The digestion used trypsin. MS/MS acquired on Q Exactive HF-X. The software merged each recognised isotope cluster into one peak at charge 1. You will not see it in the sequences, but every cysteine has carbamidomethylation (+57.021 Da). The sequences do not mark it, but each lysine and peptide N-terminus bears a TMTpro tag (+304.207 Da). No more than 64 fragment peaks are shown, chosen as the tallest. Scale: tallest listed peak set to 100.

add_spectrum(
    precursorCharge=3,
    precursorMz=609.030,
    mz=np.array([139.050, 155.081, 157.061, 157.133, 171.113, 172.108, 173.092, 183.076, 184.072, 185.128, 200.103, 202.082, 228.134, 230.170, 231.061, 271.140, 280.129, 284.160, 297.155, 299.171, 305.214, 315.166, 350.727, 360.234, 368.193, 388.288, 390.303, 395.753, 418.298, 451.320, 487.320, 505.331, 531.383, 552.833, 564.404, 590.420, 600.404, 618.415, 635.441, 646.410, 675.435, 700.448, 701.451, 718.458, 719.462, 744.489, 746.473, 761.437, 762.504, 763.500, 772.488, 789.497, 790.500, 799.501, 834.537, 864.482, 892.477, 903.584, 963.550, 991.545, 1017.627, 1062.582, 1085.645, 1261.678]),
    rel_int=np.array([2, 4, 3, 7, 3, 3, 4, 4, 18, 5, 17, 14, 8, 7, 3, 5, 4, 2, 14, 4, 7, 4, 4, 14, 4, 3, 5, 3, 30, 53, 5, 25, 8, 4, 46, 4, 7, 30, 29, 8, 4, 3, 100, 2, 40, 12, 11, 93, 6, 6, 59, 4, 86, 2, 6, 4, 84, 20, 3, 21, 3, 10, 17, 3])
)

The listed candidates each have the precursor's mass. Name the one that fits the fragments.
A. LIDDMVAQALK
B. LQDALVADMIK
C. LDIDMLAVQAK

Option A. Series b and y, matched ions: 13 for A, 4 for B and 5 for C.

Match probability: 99%
Peak labels: 157.133 (int AL-CO); 171.113 (int VA); 172.108 (int AQ-CO); 185.128 (int AL); 200.103 (int AQ); 231.061 (int DD); 271.140 (int AQA); 299.171 (int VAQ); 305.214 (intact tag); 390.303 (a1); 418.298 (b1); 451.320 (y1); 531.383 (b2); 564.404 (y2); 618.415 (a3); 635.441 (y3); 646.410 (b3); 746.473 (y4-NH3); 761.437 (b4); 763.500 (y4); 834.537 (y5); 864.482 (a5); 892.477 (b5); 963.550 (a6); 991.545 (b6); 1062.582 (b7); 1261.678 (b9)